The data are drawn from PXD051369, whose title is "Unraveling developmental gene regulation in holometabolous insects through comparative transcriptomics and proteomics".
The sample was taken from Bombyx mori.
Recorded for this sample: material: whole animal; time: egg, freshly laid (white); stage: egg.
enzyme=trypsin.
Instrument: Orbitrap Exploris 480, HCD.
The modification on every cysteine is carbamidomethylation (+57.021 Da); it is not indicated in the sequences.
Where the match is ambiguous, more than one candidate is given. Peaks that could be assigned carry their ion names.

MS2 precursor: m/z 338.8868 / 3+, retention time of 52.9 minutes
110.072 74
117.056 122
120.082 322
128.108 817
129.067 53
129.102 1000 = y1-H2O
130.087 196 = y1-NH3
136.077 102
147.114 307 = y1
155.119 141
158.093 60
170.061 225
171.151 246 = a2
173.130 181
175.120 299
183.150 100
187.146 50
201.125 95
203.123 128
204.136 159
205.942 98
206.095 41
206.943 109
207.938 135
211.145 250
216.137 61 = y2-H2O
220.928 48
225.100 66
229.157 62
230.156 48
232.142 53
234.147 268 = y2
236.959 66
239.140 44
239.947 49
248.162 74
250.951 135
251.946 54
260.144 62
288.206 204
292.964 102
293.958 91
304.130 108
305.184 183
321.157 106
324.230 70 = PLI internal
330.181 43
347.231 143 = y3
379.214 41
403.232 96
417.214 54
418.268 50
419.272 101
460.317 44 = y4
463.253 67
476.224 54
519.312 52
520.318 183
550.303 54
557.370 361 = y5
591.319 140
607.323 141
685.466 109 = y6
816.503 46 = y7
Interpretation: VVMKPLISK
Est. probability: 99%
PTMs: none
Formula: C47H87N11O11S
Monoisotopic mass: 1013.6307 Da
Precursor mass error: +7.7 ppm
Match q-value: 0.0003